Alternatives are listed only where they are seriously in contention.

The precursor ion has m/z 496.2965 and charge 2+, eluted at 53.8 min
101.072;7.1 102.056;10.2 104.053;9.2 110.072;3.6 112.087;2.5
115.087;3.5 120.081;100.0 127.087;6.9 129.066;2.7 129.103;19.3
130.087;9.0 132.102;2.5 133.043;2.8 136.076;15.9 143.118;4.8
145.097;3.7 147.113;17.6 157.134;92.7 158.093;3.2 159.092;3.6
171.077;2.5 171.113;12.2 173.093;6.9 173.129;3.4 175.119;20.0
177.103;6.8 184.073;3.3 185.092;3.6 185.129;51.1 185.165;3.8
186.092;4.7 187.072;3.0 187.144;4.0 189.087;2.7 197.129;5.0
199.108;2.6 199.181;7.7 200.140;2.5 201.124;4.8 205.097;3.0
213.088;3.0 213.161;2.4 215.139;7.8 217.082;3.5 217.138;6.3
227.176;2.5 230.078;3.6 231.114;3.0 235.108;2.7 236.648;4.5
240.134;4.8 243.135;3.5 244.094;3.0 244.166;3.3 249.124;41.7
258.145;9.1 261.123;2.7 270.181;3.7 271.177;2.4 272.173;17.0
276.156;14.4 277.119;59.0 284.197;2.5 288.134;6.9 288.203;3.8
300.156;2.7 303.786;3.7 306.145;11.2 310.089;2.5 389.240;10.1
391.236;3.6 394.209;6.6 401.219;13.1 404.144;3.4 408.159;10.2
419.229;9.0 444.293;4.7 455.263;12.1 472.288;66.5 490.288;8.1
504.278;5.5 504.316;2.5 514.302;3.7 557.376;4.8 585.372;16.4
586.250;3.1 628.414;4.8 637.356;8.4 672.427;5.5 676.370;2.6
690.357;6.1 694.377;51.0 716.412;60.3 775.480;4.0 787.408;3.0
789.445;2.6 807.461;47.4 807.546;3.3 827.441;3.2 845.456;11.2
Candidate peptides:
1) ALLGFTIEK (almost certain)
Formula: C47H78N10O13 | Explained intensity: 44% | Bonds covered: 7 of 8 | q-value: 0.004 | Source protein: Uncharacterized protein LOC116293405 (LOC116293405, A0A6P8HNS4) | Cleavage: one end was not made by the enzyme | Stretches of unproven order: A1-L2
Peak annotations: 120.081 is F immonium, 157.134 is a2, 185.129 is b2, 694.377 is y6, 807.461 is y7, 129.103 is y1-18, 147.113 is y1, 276.156 is y2, 306.145 is internal GFT, 102.056 is E immonium, 389.240 is y3, 258.145 is y2-18, 419.229 is internal LGFT, 130.087 is y1-17, 637.356 is y5, 490.288 is y4, 288.134 is internal GFT-18, 676.370 is y6-18, 789.445 is y7-18, 284.197 is internal LLG

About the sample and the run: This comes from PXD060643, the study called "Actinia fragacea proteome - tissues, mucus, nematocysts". The sample originates from Actinia fragacea. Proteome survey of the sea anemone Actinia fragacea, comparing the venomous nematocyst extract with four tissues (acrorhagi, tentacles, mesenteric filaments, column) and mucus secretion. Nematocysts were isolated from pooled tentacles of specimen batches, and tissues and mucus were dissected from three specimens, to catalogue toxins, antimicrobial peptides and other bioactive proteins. SDT lysis with sonication (tissues homogenised), FASP with trypsin digestion, C18 desalting; nano-LC-MS/MS on PepMap C18 column, Q Exactive HF, positive mode, data-dependent top-15 acquisition. Conditions of this sample: extract: SDT buffer protein extract, trypsin digest. Protease: trypsin. Note that the data were acquired on Q Exactive HF with HCD fragmentation.